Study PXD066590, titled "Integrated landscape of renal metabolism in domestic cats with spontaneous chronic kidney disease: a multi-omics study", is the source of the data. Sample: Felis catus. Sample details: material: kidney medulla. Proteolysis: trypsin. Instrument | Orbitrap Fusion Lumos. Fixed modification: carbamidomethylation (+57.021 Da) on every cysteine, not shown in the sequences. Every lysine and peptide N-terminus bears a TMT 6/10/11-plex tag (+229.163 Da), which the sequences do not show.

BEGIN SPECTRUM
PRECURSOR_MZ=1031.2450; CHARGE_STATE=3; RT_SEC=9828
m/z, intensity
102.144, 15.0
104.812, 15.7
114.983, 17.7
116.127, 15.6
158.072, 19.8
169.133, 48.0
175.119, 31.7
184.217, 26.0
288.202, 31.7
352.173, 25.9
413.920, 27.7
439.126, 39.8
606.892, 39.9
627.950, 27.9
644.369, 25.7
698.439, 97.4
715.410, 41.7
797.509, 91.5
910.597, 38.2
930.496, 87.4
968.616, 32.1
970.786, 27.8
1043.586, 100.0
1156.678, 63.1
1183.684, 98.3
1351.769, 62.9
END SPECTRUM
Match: LLNQVLGSEPAPVSAETLLSQAVEQLR (90%)
Molecular formula: C133[13C]4H232N35[15N]O44; Calculated mass: 3090.7128 Da; Precursor mass error: +0.1 ppm; Matched intensity: 67%; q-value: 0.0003; Observed mass: 3090.713 Da
Fragment ions: y1+ at 175.12; y2+ at 288.20; y5+ at 644.37; b4+ at 698.44; y6+ at 715.41; b5+ at 797.51; b6+ at 910.60; y8+ at 930.50; y9+ at 1043.59; y10+ at 1156.68; b9+ at 1183.68; b11+ at 1351.77